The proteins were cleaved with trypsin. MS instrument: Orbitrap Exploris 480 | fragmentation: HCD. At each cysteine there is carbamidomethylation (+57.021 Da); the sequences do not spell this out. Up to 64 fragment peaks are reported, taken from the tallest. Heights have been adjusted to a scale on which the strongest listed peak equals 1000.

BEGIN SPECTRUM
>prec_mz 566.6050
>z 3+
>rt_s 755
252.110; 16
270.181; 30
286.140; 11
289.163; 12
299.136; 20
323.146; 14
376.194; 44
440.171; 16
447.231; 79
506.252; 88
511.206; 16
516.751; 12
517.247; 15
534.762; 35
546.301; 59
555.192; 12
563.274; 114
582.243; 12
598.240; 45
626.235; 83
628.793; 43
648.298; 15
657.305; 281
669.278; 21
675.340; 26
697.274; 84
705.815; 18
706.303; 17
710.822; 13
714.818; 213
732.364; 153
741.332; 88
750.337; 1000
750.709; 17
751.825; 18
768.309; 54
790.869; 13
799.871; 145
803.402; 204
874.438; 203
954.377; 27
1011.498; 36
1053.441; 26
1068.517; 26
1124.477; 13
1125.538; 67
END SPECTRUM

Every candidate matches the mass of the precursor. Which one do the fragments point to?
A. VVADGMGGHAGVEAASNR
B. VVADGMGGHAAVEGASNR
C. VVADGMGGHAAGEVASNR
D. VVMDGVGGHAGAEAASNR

C
The counts of b and y ions that match are 17 for A, 18 for B, 20 for C and 5 for D.

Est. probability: 99%
Explained peaks: y16 2+ at 750.337, y14 2+ at 657.305, y15 2+ at 714.818, y8 at 803.402, y9 at 874.438, y7 at 732.364, y17 2+ at 799.871, y12 2+ at 563.274, y10 2+ at 506.252, y16-H2O 2+ at 741.332, y4 at 447.231, y12 at 1125.538, y5 at 546.301, y3 at 376.194, y13 2+ at 628.793, y10 at 1011.498, y11 2+ at 534.762, b3 at 270.181, y11 at 1068.517, y6 at 675.340, y15-H2O 2+ at 705.815, y15-NH3 2+ at 706.303, int GGH at 252.110, y14-H2O 2+ at 648.298, int GGHA at 323.146, y17-H2O 2+ at 790.869, y2 at 289.163, int VAD at 286.140